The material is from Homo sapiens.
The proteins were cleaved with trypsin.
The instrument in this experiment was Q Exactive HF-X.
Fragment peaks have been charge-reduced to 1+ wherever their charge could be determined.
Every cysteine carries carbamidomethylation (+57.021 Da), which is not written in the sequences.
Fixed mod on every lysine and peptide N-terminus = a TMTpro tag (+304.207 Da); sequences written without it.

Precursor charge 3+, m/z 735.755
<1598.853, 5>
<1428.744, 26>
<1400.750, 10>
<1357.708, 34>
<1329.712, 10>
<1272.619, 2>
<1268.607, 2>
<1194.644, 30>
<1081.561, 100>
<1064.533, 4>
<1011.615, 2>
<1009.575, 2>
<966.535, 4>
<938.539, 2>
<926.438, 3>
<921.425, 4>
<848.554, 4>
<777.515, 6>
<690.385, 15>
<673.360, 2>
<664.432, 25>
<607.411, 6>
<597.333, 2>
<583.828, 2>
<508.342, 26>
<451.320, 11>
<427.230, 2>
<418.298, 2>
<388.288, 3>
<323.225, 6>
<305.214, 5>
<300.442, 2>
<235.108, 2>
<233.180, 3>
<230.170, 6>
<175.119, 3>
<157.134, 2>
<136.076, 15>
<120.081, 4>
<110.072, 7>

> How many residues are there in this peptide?
Length: 14 residues.

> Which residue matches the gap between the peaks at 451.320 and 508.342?
It works out to 57.022, which fits glycine (G) (residue mass 57.021).

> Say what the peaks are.
b6 at 1081.56, b8 at 1357.71, b7 at 1194.64, y2 at 508.34, b9 at 1428.74, y4 at 664.43, imm(Y) at 136.08, b3 at 690.39, y1 at 451.32, a8 at 1329.71, a9 at 1400.75, y5 at 777.52, y3 at 607.41, b11 at 1598.85, cleaved tag at 305.21, y6 at 848.55, b5 at 966.54, b6-NH3 at 1064.53, a5 at 938.54, b4^2 at 427.23, y7 at 1011.62, YA internal at 235.11, b3-NH3 at 673.36

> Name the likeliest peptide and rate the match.
RNDYLDIYAIGVGK
Certainty: firm, 99%